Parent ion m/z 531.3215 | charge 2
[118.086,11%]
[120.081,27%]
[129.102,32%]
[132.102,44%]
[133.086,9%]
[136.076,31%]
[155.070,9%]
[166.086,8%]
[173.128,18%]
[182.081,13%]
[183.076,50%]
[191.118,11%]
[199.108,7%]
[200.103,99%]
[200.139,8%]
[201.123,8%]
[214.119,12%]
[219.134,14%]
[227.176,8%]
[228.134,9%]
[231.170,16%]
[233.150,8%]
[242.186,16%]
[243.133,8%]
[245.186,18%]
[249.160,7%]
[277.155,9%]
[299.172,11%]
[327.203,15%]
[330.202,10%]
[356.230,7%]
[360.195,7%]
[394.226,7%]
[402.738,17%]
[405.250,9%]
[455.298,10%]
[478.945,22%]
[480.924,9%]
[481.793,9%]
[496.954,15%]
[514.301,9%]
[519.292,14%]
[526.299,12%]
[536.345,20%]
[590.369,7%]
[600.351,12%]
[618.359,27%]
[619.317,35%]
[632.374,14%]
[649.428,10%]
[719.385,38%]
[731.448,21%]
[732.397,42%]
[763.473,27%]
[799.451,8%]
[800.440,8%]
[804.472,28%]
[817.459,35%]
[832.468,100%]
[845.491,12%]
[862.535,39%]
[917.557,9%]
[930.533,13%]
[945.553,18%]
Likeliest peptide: AQVNLKYLL
Match confidence: almost certain, 99%
Modifications: none
Formula: C50H84N12O13
Mass error: +0.3 ppm
Intensity explained: 40%
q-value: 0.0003
Protein's organism: Homo sapiens
Precursor neutral mass: 1060.628 Da
Residues the ladder does not order: A1-Q2, K6-Y7
What each peak is:
* 132.102 = y1
* 245.186 = y2
* 536.345 = y4
* 649.428 = y5
* 763.473 = y6
* 862.535 = y7
* 200.103 = b2
* 299.172 = b3
* 526.299 = b5
* 817.459 = b7
* 930.533 = b8
* 227.176 = y2-H2O
* 183.076 = b2-NH3
* 799.451 = b7-H2O
* 800.440 = b7-NH3
* 327.203 = int(VNL)
* 356.230 = int(NLK)
* 405.250 = int(LKY)
* 455.298 = int(VNLK)
* 519.292 = int(NLKY)
* 136.076 = Y immonium

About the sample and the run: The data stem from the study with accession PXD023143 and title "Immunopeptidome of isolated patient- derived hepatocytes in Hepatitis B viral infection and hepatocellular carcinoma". Species sampled: Homo sapiens. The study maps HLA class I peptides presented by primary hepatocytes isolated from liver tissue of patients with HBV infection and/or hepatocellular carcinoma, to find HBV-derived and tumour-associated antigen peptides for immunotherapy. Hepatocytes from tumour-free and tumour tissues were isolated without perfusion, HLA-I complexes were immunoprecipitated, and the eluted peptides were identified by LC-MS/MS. Experimental condition: extract: HLA-I bound peptides (immunoprecipitation). The peptides were not produced by a protease digestion step. MS2 spectra: HCD, acquired on Orbitrap Fusion Lumos.